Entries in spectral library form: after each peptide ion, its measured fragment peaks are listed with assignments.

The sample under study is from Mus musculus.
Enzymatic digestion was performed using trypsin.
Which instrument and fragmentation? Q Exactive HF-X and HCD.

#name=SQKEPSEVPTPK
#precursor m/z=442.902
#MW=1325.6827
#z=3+
mass/charge,intensity,Annotation
102.055,2259,imm. E
105.066,2102,
110.072,748,
112.051,1632,
127.087,913,
129.102,6144,y1-H2O
130.087,1018,y1-NH3
136.063,1171,
136.076,10000,
147.113,2003,y1
152.057,1081,
155.082,743,
158.092,2118,
173.092,712,
173.128,770,
175.120,634,
181.061,997,
186.087,1194,
199.108,751,
201.087,644,
201.123,1151,
207.113,7150,
216.098,1839,b2
221.637,2817,y4^2
226.156,1331,y2-H2O
235.108,947,
240.134,1195,
244.166,8789,y2
294.182,852,
303.954,726,
306.654,617,
345.214,791,y3
355.198,2741,KEP internal
384.679,893,b7-H2O^2
393.687,693,b7^2
424.257,5400,y4-H2O
427.735,764,y8^2
446.215,627,
455.225,1051,b4-H2O
473.233,1875,b4
484.754,689,
490.738,1539,
495.731,731,
528.351,638,
539.245,1032,
541.337,1732,y5
543.271,1089,
547.757,1509,
553.261,724,b5-NH3
556.306,644,y10^2
557.306,666,
571.272,1629,
579.331,1032,
586.787,1912,
639.310,779,b6-H2O
670.371,1287,y6
768.356,1094,b7-H2O
769.345,728,
780.386,1807,
786.363,3191,b7
854.463,1155,y8
891.415,625,
909.432,1961,
980.460,817,
END
Posterior probability: 0.99

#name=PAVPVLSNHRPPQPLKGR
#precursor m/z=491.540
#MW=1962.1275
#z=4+
mass/charge,intensity,Annotation
102.055,2228,
110.072,961,imm. H
120.081,9507,
129.102,10000,
130.087,1267,
141.102,6899,a2
147.113,2313,
159.092,743,
169.097,7715,b2
169.133,2861,
187.087,781,
197.129,2133,
197.164,1084,
201.123,828,
213.087,2106,
217.082,1653,
218.150,1078,
227.067,850,
243.663,1854,
245.077,1968,
253.166,1293,
268.166,2051,b3
270.193,1333,
272.176,3140,
294.181,1340,
300.171,2783,
365.219,912,b4
417.261,3706,
422.277,848,
427.215,942,
435.729,1876,
450.879,2754,
482.789,2068,
500.624,1368,y13^3
513.230,1259,
524.823,764,y9^2
532.797,931,
533.648,700,y14^3
537.306,996,
538.267,731,
557.358,1138,
560.325,1385,
565.998,8413,y15^3
569.775,1444,
570.375,1288,y5
585.351,2781,
593.354,1405,y10^2
599.020,1094,y16^3
627.288,1549,
650.374,1124,y11^2
675.815,3398,
684.372,8662,
693.890,3650,y12^2
714.380,769,
739.415,2620,
740.418,4065,
750.435,3633,y13^2
799.966,1045,y14^2
829.422,1241,
848.495,954,y15^2
852.506,1262,
853.504,2671,
870.452,4541,
958.462,1167,
END
Posterior probability: 0.99

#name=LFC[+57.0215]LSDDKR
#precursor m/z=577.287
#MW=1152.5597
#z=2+
mass/charge,intensity,Annotation
101.071,1962,
102.056,1373,
110.072,3665,
120.081,5229,imm. F
129.066,594,
129.102,4148,
130.087,974,
133.043,3325,imm. C(cam)
136.076,4104,
147.113,1748,
159.092,2262,
175.119,4097,y1
199.181,1918,
201.123,3530,LS internal
213.087,677,
215.139,2045,
223.108,749,
227.176,743,
229.119,1766,
233.165,8472,a2
243.134,1237,
244.166,1107,
246.127,1602,C[+57.0215]L-CO internal
260.141,630,
261.160,2629,b2
266.161,1271,
274.123,679,C[+57.0215]L internal
298.139,699,
303.214,7017,y2
308.106,1007,FC[+57.0215] internal
315.667,684,
330.182,1231,
333.194,1004,
351.171,842,
374.727,1200,
404.227,795,
418.243,1073,y3
421.191,3137,b3
438.700,983,y7-NH3^2
447.211,4949,y7^2
488.320,1390,
513.341,2028,
520.745,3474,y8^2
533.266,1625,y4
563.332,652,
569.304,875,
575.352,3755,
620.300,6348,y5
630.331,2375,
677.373,1816,
679.353,657,
701.369,2235,
733.385,5527,y6
738.416,1652,
750.902,1552,
751.409,1926,
776.439,1227,
825.447,4292,
872.450,727,
876.391,896,y7-NH3
893.416,10000,y7
936.480,726,
1000.548,609,
1040.484,1111,y8
END
Posterior probability: 0.99

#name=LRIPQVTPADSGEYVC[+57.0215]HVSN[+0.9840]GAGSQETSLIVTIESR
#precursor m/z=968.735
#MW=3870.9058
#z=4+
mass/charge,intensity,Annotation
101.071,654,imm. Q
136.076,952,imm. Y
175.119,615,y1
201.124,445,VT internal
258.108,772,QE internal
262.151,2363,y2
303.921,566,
391.194,2213,y3
404.755,623,b7^2
504.278,2708,y4
605.326,6514,y5
682.860,883,b13^2
704.394,10000,y6
707.460,850,b6
758.364,565,
759.369,738,
764.389,651,b14^2
808.504,1725,b7
813.930,527,b15^2
814.431,580,b15^2 isotope
817.478,8062,y7
876.780,4373,
897.953,1019,
913.420,555,
918.771,1621,b26^3
930.564,2515,y8
931.555,1075,
946.777,568,
952.444,1061,b27^3
959.979,601,
960.464,815,
962.474,583,b17^2
963.459,721,
963.780,566,
975.456,1149,
976.424,514,
998.497,579,
1012.006,1558,b18^2
1012.977,792,
1013.491,899,
1013.810,542,
1017.595,2883,y9
1046.529,588,b19-H2O^2
1055.526,1835,b19^2
1073.019,833,
1091.625,815,b10
1095.068,1124,
1113.045,1003,b20^2
1118.644,2072,y10
1123.574,810,
1124.560,490,
1141.558,891,b21^2
1177.077,2175,b22^2
1205.583,1565,b23^2
1240.089,878,b24-H2O^2
1247.686,1028,y11
1248.667,650,
1249.086,1024,b24^2
1313.132,905,b25^2
1377.656,877,b26^2
1378.133,982,
1462.736,1178,
1463.175,1272,b28-NH3^2
1528.227,533,b29^2
END
Posterior probability: 0.98